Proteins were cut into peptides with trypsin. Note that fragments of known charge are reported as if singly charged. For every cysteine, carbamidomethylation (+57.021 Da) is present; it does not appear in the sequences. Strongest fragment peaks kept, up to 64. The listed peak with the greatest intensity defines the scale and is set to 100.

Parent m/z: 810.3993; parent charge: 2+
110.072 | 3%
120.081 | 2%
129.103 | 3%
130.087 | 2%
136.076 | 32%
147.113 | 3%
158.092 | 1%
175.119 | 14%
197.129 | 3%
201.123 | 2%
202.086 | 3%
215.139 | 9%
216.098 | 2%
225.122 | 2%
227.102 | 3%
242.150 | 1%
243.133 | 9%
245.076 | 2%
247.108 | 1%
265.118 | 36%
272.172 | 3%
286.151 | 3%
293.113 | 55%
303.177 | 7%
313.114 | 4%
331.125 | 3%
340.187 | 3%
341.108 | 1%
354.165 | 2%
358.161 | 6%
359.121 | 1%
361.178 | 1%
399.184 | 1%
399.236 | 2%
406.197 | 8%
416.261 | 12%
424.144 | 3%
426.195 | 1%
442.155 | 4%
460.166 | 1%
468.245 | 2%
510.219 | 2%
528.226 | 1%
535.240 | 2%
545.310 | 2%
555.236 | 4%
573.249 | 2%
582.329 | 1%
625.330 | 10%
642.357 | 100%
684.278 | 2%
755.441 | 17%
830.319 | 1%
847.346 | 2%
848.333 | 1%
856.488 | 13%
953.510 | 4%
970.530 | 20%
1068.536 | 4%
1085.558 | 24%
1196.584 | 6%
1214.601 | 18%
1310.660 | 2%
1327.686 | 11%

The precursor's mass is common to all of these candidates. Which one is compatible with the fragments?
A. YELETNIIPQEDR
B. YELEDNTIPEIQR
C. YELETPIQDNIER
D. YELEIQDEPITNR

Option B. Matched b and y ion counts: 7 for A, 13 for B, 7 for C and 7 for D.

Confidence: secure, 99%
Fragment annotation: y1 175.119; y2 303.177; y3 416.261; y5 642.357; y6 755.441; y7 856.488; y8 970.530; y9 1085.558; y10 1214.601; y11 1327.686; b2 293.113; b3 406.197; b4 535.240; y1-NH3 158.092; y2-NH3 286.151; y3-NH3 399.236; y5-NH3 625.330; y8-NH3 953.510; y9-NH3 1068.536; y10-H2O 1196.584; y11-NH3 1310.660; b7-H2O 847.346; b7-NH3 848.333; a2 265.118; int. TI-H2O 197.129; int. TI 215.139; int. NT 216.098; int. EL-H2O 225.122; int. PE 227.102; int. IQ 242.150; int. EL 243.133; int. ED 245.076; int. DNT-H2O 313.114; int. DNT 331.125; int. IPE 340.187; int. EDN-H2O 341.108; int. LED 358.161; int. EDN 359.121; int. EDNT 460.166; int. PEIQ 468.245; imm Y 136.076